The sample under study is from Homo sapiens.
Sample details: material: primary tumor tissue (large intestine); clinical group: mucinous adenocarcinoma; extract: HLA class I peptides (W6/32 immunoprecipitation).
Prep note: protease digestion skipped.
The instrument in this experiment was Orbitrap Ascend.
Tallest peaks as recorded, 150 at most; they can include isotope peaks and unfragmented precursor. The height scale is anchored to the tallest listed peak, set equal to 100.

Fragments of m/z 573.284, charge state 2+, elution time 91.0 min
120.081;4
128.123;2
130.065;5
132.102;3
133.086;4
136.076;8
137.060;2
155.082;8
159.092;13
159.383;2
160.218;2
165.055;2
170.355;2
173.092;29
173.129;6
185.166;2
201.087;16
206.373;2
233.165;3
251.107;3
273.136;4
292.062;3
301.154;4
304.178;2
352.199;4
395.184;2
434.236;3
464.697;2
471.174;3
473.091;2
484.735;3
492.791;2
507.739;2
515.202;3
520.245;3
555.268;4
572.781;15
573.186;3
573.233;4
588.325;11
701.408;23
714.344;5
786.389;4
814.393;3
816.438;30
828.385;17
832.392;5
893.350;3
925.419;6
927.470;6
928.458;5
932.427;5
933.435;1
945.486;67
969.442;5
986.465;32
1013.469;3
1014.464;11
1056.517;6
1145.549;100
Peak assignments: 132.102 (y1 +I); 588.325 (y4 +RNW); 701.408 (y5 +L); 816.438 (y6 +D); 945.486 (y7 +E); 201.087 (b2 +AE); 714.344 (b6); 828.385 (b7 +N); 1014.464 (b8 +W); 507.739 (b8++); 927.470 (y7-H2O); 928.458 (y7-NH3); 1056.517 (y8-H2O); 173.092 (a2); 986.465 (a8); 159.092 (immonium W)
Ranking:
1. AEEDLRNWI (0.99)
Molecular formula: C50H76N14O17
Calculated mass: 1144.5513 Da
Share of listed intensity explained: 52%
Cleavages seen: 7 of 8
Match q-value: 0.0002
From protein: Calponin-3 (CNN3, Q15417)
Residues: 28-36
Taxon: Homo sapiens
Order not shown by the fragments: A1-E2